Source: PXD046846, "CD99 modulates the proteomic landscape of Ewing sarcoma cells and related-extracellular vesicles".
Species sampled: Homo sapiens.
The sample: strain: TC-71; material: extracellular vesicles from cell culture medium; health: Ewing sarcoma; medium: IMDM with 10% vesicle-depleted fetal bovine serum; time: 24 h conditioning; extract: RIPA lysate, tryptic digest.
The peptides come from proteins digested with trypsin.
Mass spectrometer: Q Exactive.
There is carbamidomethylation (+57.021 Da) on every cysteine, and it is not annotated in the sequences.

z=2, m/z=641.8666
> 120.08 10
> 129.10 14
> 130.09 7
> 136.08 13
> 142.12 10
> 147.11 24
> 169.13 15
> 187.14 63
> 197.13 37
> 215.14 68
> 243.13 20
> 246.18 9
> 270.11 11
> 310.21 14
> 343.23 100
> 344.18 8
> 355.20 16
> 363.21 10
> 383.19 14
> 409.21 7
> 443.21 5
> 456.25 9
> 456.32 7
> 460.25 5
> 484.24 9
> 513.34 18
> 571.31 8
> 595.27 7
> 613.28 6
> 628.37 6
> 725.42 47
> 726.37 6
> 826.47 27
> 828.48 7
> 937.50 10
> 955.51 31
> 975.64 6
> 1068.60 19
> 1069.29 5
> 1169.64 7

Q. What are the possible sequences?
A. ITIETPDGIPVK
Confidence in the match: confident, 99%

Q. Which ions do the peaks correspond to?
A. [(129.10, "y1-H2O"), (130.09, "y1-NH3"), (147.11, "y1"), (187.14, "a2"), (197.13, "b2-H2O"), (215.14, "b2"), (243.13, "IE internal"), (246.18, "y2"), (270.11, "PDG internal"), (310.21, "b3-H2O"), (343.23, "y3"), (344.18, "TIE internal"), (363.21, "y7 2+"), (383.19, "PDGI internal"), (456.32, "y4"), (513.34, "y5"), (628.37, "y6"), (725.42, "y7"), (826.47, "y8"), (937.50, "y9-H2O"), (955.51, "y9"), (1068.60, "y10"), (1169.64, "y11")]

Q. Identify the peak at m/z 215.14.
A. The ion b2 accounts for m/z 215.14: the first 2 residues (IT), charge 1+.